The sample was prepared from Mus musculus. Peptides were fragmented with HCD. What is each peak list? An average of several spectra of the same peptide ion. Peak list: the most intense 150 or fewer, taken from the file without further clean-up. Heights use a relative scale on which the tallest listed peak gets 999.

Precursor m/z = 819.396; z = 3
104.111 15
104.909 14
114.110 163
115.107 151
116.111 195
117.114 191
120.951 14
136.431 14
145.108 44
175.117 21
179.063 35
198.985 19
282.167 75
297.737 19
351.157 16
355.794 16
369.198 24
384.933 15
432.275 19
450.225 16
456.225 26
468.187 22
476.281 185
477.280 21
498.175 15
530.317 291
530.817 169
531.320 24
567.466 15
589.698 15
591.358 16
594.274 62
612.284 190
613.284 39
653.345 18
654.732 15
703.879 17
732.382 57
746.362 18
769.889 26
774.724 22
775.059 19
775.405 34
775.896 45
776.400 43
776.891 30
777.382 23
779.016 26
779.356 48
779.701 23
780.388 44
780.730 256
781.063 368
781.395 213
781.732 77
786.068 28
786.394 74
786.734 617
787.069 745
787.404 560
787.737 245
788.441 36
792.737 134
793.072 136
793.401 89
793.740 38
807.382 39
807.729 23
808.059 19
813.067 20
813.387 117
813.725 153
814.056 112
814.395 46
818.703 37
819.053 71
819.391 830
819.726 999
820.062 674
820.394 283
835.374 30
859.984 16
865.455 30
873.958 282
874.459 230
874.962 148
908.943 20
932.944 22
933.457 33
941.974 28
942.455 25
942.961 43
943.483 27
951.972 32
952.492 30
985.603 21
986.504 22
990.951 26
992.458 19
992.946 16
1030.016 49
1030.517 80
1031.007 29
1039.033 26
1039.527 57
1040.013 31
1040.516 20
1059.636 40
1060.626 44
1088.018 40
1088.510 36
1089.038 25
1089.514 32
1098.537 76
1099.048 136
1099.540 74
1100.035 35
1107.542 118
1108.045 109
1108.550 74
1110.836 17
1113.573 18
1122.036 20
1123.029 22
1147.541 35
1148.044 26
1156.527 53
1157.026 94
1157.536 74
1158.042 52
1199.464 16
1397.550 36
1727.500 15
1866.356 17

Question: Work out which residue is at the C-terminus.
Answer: Arginine, i.e. R.

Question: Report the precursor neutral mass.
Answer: 2455.166 Da, found by subtracting 1.00728 from the m/z and multiplying the difference by 3.

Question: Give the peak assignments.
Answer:
y(1) +R 175.117
y(4) +LST 476.281
y(8) 1059.636
y(8)++ 530.317
y(10)++ +MD 653.345
y(11)++ +T 703.879
y(12)++ +G 732.382
y(13)++ +S 775.896
y(15)++ +PV 873.958
y(19)++ 1088.018
b(1) +[iTRAQ4plex]-H 282.167
b(2) +S 369.198
b(3) +S 456.225
b(12) 1397.550
b(13)++ +K[iTRAQ4plex] 835.374
b(16)++ +PVD 990.951
y(15)-NH3++ 865.455
y(17)-H3PO4++ 951.972
y(17)-NH3++ 992.458
y(19)-H3PO4++ 1039.033
b(5)-H3PO4 612.284
b(13)-H3PO4++ 786.394
b(16)-H3PO4++ 941.974
prec-H3PO4+++ 786.734
prec-H2O+++ 813.387
prec+++ 819.391
cleaved tag 145.108
tag reporter 114.110
tag reporter 115.107
tag reporter 116.111
tag reporter 117.114
y(4) iso1 477.280
y(8)++ iso1 530.817
y(8)++ iso2 531.320
b(5)-H3PO4 iso1 613.284
y(13)++ iso1 776.400
y(13)++ iso2 776.891
y(13)++ iso3 777.382
prec-H3PO4+++ iso1 787.069
prec-H3PO4+++ iso2 787.404
prec-H3PO4+++ iso3 787.737
prec-H2O+++ iso1 813.725
prec-H2O+++ iso2 814.056
prec-H2O+++ iso3 814.395
prec+++ iso1 819.726
prec+++ iso2 820.062
prec+++ iso3 820.394
y(15)++ iso1 874.459
y(15)++ iso2 874.962
y(17)-NH3++ iso1 992.946
y(19)-H3PO4++ iso1 1039.527
y(19)-H3PO4++ iso2 1040.013
y(19)-H3PO4++ iso3 1040.516
y(8) iso1 1060.626
y(19)++ iso1 1088.510

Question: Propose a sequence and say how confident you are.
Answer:
1. [iTRAQ4plex]-HSSSS[Phospho]PVSGTMDK[iTRAQ4plex]PVDLSTR 90%
2. [iTRAQ4plex]-HSSS[Phospho]SPVSGTMDK[iTRAQ4plex]PVDLSTR 5%

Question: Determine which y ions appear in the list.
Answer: y1, y4, y8, y10, y11, y12, y13, y15 and y19.

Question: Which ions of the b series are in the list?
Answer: b1, b2, b3, b12, b13 and b16.

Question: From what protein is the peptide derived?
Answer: E3 SUMO-protein ligase RanBP2 (Ranbp2, Q9ERU9), residues 2637 to 2656.